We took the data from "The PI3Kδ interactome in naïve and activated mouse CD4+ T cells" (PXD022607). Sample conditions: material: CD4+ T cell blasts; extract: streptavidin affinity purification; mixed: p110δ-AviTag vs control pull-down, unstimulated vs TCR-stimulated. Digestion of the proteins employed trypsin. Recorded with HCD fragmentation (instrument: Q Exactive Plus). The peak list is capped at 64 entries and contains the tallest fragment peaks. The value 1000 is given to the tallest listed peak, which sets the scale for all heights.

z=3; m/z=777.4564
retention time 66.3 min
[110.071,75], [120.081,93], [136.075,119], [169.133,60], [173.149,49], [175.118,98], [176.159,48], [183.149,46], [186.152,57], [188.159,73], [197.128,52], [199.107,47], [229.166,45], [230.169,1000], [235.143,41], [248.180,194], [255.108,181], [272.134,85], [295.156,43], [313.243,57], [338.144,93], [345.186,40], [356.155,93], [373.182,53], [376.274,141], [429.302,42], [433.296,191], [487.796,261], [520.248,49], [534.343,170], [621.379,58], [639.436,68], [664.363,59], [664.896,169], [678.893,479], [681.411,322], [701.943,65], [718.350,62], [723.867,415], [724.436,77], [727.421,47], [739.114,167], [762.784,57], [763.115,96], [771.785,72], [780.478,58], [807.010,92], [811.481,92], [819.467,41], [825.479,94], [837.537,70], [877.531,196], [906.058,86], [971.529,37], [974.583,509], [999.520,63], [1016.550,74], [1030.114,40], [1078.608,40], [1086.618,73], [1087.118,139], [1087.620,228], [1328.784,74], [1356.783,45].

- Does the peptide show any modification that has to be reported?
  Yes, it is modified: a TMT 6/10/11-plex tag on K10 and a TMT 6/10/11-plex tag on K17.

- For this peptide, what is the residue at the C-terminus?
  Lysine, i.e. K.

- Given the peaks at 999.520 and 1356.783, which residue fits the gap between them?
  The difference is 357.263, which corresponds to lysine (K) with a TMT 6/10/11-plex tag, residue mass 357.258.

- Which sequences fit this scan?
  - DRTFPTPIAK(+229.16)PPVFTGK(+229.16): very strong, 99%

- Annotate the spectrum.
  120.081 imm(F), 169.133 internal PV-CO, 197.128 internal PV, 199.107 internal PT, 230.169 cleaved tag, 255.108 b2-NH3, 272.134 b2, 345.186 a3, 356.155 b3-NH3, 373.182 b3, 376.274 y1, 429.302 internal AK(+229.16), 433.296 y2, 487.796 y7^2, 520.248 b4, 534.343 y3, 639.436 internal PIAK(+229.16), 678.893 b10^2, 681.411 y4, 701.943 y9^2, 718.350 b6, 727.421 b11^2, 739.114 y16^3, 771.785 prec-NH3^3, 780.478 y5, 807.010 y11^2, 825.479 b13^2, 837.537 internal PTPIAK(+229.16), 877.531 y6, 906.058 y13^2, 971.529 a9, 974.583 y7, 999.520 b9, 1030.114 y15^2, 1328.784 a10, 1356.783 b10